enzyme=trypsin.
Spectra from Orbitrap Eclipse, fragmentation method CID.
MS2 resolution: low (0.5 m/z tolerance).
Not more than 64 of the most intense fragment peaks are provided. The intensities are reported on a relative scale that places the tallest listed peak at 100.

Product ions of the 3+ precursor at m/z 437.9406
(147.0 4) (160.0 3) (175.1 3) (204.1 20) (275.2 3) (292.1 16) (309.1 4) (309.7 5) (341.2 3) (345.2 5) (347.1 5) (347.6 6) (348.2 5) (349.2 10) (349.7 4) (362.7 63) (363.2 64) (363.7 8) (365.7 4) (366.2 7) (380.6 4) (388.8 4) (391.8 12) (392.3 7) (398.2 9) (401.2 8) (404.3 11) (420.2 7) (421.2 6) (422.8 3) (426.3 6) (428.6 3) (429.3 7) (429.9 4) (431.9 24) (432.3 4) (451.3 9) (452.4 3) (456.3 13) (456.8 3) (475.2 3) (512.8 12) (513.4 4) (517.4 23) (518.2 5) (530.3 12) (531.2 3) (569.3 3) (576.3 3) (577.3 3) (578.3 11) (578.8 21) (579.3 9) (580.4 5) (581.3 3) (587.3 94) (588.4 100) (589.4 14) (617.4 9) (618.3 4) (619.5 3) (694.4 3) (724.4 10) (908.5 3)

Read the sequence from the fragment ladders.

The precursor ion (m/z 437.9406, charge 3+) has a neutral mass of 1310.800 Da.

y fragments, read from the C-terminus, starting with one water and one proton (19.018):
y1 175.1: +156.1 = R
y3 401.2: +226.1 = a gap that may be E + P, or L/I + L/I (this step gives no order)
y4 530.3: +129.1 = E
y5 587.3: +57.0 = G
y6 724.4: +137.1 = H
y8 908.5: +184.1 = a gap that may be A + L/I, or P + S (this step gives no order)
From the last y ion to the whole peptide (MH+): 403.3 = V with the terminal +304.21

b series, reading in from the N-terminus, initial value a proton (1.007):
b1 404.3: +403.3 = V with the terminal +304.21
b2 517.4: +113.1 = L/I
b3 588.4: +71.0 = A

Reading, N- to C-terminus: [+304.2071]-VLAHGE<gap 226.1>R (unresolved stretches are given as masses). Read L as L or I.

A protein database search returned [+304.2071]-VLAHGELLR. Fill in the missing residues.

LL weighs 226.168, for the gap of 226.1.
The whole peptide comes to 1310.800 Da, against 1310.800 measured.

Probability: 99%
Ions assigned:
y1 175.1
y3 401.2
y4 530.3
y5 587.3
y6 724.4
y6^2 362.7
y7^2 398.2
y8 908.5
b1 404.3
b2 517.4
b3 588.4
b5^2 391.8
b6^2 456.3
b7^2 512.8
parent-18^3 431.9
b2 M+1 518.2
y4 M+1 531.2
b3 M+1 589.4